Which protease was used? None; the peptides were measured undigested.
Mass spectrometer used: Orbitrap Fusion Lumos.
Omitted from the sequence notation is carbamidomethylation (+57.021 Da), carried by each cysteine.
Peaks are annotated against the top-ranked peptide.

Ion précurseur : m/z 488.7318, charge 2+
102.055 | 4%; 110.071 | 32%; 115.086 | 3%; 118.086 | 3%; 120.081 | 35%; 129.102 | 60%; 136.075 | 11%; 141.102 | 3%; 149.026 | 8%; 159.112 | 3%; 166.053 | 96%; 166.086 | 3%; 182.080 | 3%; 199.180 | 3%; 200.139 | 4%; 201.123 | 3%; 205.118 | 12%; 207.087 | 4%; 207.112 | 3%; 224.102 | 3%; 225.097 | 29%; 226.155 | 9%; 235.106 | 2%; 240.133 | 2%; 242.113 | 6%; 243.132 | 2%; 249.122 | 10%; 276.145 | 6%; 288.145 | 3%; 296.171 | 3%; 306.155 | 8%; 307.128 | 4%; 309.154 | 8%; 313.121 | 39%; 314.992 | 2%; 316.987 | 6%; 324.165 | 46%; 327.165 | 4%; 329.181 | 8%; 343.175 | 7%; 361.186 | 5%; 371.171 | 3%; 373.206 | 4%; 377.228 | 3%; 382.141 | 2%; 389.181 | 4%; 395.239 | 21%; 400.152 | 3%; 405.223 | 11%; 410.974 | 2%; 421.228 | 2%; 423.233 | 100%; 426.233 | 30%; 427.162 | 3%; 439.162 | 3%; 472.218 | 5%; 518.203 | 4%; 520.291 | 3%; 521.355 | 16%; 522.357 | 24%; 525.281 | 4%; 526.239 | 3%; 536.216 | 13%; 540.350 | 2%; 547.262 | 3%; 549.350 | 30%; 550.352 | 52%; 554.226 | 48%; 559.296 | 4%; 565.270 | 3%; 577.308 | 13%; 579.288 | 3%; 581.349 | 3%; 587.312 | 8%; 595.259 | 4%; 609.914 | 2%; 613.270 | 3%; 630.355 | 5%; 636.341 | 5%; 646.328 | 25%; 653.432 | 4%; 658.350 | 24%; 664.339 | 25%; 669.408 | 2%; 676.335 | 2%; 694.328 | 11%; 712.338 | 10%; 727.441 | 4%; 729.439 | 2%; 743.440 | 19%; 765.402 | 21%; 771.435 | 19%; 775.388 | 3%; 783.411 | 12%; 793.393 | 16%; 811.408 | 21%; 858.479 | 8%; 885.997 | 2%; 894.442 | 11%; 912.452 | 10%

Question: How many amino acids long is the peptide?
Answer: Residues: 9.

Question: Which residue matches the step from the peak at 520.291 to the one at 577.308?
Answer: The observed gap, 57.017, agrees with the residue mass of glycine (G), 57.021.

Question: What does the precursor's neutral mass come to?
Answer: Evaluating 2 × (m/z − 1.00728) gives 975.449 Da.

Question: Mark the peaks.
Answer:
- y1 +M[Oxidation], 166.053
- y2 +F, 313.121
- y3 +S, 400.152
- y5 +PG, 554.226
- b2 +HS, 225.097
- b3 +V, 324.165
- b4 +V, 423.233
- b5 +P, 520.291
- b6 +G, 577.308
- b7 +S, 664.339
- b8 +F, 811.408
- y1-CH4SO, 102.055
- y2-CH4SO, 249.122
- y3-H2O, 382.141
- y4-H2O, 439.162
- y5-H2O, 536.216
- b2-H2O, 207.087
- b3-H2O, 306.155
- b4-H2O, 405.223
- b6-H2O, 559.296
- b7-H2O, 646.328
- b8-H2O, 793.393
- a3, 296.171
- a4, 395.239
- a7, 636.341
- a8, 783.411
- internal SF-CO, 207.112
- internal PGS-H2O, 224.102
- internal SF, 235.106
- internal PGS, 242.113
- internal PGSF, 389.181
- imm. H, 110.071
- imm. F, 120.081

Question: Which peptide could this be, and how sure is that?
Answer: HSVVPGSFM[Oxidation] (confidence 99%)

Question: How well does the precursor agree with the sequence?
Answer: Calculation gives m/z 488.7315, hence an error of +0.7 ppm.

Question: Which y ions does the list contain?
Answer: y1, y2, y3 and y5.